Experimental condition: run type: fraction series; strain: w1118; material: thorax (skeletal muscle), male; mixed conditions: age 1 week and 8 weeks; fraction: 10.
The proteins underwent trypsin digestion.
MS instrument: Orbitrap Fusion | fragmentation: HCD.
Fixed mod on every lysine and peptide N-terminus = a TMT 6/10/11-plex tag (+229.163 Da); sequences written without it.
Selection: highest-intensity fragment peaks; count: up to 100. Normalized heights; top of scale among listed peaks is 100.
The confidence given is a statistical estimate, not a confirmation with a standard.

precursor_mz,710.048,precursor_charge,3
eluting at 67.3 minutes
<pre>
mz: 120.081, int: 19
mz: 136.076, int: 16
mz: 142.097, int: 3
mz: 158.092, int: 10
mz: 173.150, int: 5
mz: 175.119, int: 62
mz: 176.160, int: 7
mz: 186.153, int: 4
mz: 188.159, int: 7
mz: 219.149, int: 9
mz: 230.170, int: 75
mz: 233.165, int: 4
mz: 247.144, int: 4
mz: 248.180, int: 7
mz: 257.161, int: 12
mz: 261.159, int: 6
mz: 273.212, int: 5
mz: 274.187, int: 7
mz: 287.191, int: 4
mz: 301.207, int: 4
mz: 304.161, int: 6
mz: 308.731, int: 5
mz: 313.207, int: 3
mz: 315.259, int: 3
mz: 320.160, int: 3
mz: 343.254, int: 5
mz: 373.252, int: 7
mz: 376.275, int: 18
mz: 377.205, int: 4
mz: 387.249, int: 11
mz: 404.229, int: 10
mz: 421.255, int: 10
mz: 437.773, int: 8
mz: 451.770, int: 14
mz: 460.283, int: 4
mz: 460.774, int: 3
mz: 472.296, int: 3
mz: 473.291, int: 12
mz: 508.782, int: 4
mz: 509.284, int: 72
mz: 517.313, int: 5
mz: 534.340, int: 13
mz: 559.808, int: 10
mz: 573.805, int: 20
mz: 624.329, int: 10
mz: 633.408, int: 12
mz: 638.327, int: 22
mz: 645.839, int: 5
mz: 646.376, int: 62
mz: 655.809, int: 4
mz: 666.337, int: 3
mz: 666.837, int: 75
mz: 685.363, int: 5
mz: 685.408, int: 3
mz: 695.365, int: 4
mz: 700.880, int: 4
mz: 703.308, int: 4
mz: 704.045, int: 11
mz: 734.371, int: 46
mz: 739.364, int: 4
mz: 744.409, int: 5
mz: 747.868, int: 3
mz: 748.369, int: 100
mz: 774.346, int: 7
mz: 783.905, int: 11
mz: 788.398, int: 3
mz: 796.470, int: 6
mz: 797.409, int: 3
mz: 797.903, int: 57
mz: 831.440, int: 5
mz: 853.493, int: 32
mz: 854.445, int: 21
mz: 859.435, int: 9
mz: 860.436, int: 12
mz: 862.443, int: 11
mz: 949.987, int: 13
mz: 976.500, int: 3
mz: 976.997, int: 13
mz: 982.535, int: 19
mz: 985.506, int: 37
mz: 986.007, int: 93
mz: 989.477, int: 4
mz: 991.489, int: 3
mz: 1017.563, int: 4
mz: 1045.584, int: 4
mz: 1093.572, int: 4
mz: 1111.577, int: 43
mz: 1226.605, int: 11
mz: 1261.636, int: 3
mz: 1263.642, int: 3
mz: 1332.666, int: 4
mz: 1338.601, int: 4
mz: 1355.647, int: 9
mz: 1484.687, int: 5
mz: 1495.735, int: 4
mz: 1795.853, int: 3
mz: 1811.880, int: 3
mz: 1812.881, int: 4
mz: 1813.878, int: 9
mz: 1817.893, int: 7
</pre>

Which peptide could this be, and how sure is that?
GKEEDEEGYVLFVR, probability 99%

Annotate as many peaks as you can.
120.081	Imm-F
136.076	Imm-Y
158.092	y1-NH3
175.119	y1
219.149	int(FV-CO)
230.170	tag ion
233.165	int(LF-CO)
247.144	int(FV)
257.161	y2-NH3
261.159	int(LF)
274.187	y2
287.191	b1
320.160	int(GYV)
387.249	b3^2+
404.229	y3-NH3
421.255	y3
451.770	b4^2+
509.284	b5^2+
517.313	y4-NH3
534.340	y4
573.805	b6^2+
633.408	y5
638.327	b7^2+
666.837	b8^2+
704.045	p-H2O^3+
739.364	b9-H2O^2+
748.369	b9^2+
796.470	y6
797.903	b10^2+
853.493	y7
854.445	b11^2+
982.535	y8
1017.563	b5
1093.572	y9-H2O
1111.577	y9
1226.605	y10
1332.666	b8
1355.647	y11
1484.687	y12
1495.735	b9

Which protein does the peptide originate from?
Exosome complex exonuclease RRP44 (Dis3-RA, I1WYH0), residues 874 to 887; the same sequence is also encoded elsewhere (other genes: 1).